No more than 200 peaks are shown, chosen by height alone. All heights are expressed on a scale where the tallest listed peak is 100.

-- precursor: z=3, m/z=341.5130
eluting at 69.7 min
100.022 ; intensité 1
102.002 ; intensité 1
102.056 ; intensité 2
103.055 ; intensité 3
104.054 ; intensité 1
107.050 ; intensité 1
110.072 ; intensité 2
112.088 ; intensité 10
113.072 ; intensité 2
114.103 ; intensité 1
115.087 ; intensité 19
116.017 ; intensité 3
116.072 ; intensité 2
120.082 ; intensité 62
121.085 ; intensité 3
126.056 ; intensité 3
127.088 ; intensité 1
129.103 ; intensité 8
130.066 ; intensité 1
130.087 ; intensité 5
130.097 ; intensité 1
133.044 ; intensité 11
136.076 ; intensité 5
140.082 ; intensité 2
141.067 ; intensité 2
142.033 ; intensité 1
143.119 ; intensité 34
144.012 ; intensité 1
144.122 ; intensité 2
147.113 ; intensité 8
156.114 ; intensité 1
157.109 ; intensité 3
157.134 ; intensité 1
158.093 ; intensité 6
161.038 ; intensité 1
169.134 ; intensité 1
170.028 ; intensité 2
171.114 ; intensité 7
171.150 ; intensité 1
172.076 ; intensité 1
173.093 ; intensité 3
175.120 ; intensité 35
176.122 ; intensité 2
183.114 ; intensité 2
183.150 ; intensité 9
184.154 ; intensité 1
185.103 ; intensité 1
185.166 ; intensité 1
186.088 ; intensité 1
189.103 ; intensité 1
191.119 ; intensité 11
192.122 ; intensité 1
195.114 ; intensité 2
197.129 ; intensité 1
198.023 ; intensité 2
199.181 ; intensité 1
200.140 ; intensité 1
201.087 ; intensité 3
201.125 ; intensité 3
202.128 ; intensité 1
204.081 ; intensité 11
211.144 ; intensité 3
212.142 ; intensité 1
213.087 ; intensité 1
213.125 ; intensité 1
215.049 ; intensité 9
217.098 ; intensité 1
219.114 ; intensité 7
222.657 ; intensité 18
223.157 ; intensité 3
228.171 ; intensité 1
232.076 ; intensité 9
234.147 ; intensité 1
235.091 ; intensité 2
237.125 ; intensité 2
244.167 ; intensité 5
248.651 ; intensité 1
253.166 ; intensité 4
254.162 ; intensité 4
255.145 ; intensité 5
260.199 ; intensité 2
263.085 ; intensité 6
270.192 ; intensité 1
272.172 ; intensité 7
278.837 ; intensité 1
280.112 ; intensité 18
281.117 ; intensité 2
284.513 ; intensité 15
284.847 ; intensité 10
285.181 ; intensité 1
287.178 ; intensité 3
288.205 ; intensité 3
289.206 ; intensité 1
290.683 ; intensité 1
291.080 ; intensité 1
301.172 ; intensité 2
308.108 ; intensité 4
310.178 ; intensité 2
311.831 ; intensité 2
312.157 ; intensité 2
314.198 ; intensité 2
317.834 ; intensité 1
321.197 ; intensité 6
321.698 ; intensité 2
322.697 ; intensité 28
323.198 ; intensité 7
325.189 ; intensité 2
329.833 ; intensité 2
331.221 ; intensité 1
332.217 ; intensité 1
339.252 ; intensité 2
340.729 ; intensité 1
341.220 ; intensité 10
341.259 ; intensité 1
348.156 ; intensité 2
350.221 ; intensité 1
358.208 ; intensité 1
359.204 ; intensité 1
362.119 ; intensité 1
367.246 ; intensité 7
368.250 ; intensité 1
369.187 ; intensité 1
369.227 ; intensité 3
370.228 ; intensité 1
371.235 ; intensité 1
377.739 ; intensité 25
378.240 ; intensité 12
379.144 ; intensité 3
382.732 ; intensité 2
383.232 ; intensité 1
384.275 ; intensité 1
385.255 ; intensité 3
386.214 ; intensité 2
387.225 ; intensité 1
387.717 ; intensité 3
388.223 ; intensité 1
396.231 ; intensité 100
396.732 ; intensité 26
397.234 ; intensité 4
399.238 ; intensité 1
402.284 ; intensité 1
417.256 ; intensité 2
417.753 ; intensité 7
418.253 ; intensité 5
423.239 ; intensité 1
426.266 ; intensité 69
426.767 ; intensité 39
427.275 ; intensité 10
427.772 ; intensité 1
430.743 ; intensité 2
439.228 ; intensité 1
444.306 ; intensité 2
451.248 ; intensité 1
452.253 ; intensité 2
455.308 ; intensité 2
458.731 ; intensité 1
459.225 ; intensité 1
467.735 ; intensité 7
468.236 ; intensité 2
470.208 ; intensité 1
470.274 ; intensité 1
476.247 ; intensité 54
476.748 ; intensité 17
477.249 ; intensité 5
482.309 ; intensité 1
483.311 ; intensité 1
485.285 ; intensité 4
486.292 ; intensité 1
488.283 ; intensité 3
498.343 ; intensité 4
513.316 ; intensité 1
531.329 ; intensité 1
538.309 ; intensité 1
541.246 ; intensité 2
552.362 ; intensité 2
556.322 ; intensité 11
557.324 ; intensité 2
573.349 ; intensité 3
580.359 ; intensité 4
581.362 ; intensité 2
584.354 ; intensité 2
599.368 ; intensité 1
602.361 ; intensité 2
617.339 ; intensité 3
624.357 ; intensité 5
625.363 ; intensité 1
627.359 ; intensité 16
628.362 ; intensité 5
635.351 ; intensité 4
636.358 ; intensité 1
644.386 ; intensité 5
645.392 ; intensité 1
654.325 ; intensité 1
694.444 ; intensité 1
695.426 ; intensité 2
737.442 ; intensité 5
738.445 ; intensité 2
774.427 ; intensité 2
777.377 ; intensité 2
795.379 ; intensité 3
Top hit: AC[+57.0215]FAELRR (confident)
Modifications: carbamidomethylation on C2 | Monoisotopic mass: 1021.5127 Da | Precursor error: +4.3 ppm | Share of listed intensity explained: 51% | Backbone bonds with an ion: 7 of 7 | Residues the ladder does not order: none
Marked peaks: 175.120 y1 | 331.221 y2 | 444.306 y3 | 222.657 y3++ | 573.349 y4 | 287.178 y4++ | 644.386 y5 | 322.697 y5++ | 396.231 y6++ | 476.247 y7++ | 317.834 y7+++ | 232.076 b2 | 379.144 b3 | 157.109 y1-H2O | 158.093 y1-NH3 | 314.198 y2-NH3 | 427.275 y3-NH3 | 556.322 y4-NH3 | 627.359 y5-NH3 | 774.427 y6-NH3 | 387.225 y6-H2O++ | 387.717 y6-NH3++ | 467.735 y7-NH3++ | 204.081 a2 | 173.093 internal-AE-CO | 191.119 internal-FA-CO | 201.087 internal-AE | 219.114 internal-FA | 270.192 internal-LR | 280.112 internal-C[+57.0215]F-CO | 308.108 internal-C[+57.0215]F | 348.156 internal-FAE | 399.238 internal-ELR | 470.274 internal-AELR | 102.056 imm. E | 112.088 imm. R-NH3 | 120.082 imm. F | 133.044 imm. C(cam) | 121.085 imm. F isotope | 176.122 y1 isotope | 192.122 internal-FA-CO isotope | 223.157 y3++ isotope | 281.117 internal-C[+57.0215]F-CO isotope | 323.198 y5++ isotope | 396.732 y6++ isotope | 397.234 y6++ 2nd isotope | 468.236 y7-NH3++ isotope | 476.748 y7++ isotope | 477.249 y7++ 2nd isotope | 557.324 y4-NH3 isotope | 628.362 y5-NH3 isotope | 645.392 y5 isotope

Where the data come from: organism=Homo sapiens. Recorded for this sample: material: cell line; strain: TYKNU. Protease: trypsin. The experiment used HCD for fragmentation.